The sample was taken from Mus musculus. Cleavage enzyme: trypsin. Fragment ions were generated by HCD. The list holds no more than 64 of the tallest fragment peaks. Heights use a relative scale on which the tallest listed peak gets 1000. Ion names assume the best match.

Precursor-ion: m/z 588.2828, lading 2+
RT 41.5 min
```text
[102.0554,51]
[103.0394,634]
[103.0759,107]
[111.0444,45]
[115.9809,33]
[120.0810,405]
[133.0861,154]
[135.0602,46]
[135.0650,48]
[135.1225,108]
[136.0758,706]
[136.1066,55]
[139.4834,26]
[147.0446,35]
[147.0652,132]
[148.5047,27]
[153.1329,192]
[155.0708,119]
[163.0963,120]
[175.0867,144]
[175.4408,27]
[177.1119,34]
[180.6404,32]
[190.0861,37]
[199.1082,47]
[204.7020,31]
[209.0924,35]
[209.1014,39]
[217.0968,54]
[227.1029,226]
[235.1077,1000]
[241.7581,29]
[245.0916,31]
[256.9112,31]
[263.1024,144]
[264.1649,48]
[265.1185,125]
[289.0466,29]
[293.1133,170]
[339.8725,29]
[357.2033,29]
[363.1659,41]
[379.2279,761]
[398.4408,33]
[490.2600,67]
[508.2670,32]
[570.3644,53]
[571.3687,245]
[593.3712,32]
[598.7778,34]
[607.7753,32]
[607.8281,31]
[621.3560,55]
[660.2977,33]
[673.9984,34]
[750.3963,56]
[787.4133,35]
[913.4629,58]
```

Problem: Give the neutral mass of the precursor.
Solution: It is 1174.551 Da, since (m/z − 1.00728) × 2 gives that value.

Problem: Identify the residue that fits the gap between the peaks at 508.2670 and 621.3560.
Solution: Gap of 113.0890 observed, consistent with residue mass 113.0841 for leucine or isoleucine (L/I).

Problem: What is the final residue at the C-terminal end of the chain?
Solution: It is lysine (K).

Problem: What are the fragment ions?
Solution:
153.1329,y1
379.2279,y3
508.2670,y4
621.3560,y5
750.3963,y6
913.4629,y7
263.1024,b2
135.1225,y1-H2O
136.1066,y1-NH3
264.1649,y2-H2O
490.2600,y4-H2O
245.0916,b2-H2O
235.1077,a2
199.1082,internal EP-CO
209.0924,internal EP-H2O
227.1029,internal EP
265.1185,internal YE-CO
293.1133,internal YE
102.0554,immonium E
120.0810,immonium F
136.0758,immonium Y

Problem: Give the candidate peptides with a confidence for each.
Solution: DFYELEPEK(+6) [very high]

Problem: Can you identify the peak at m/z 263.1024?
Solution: You are looking at b2 at m/z 263.1024, which corresponds to the first 2 residues (DF), charge 1+.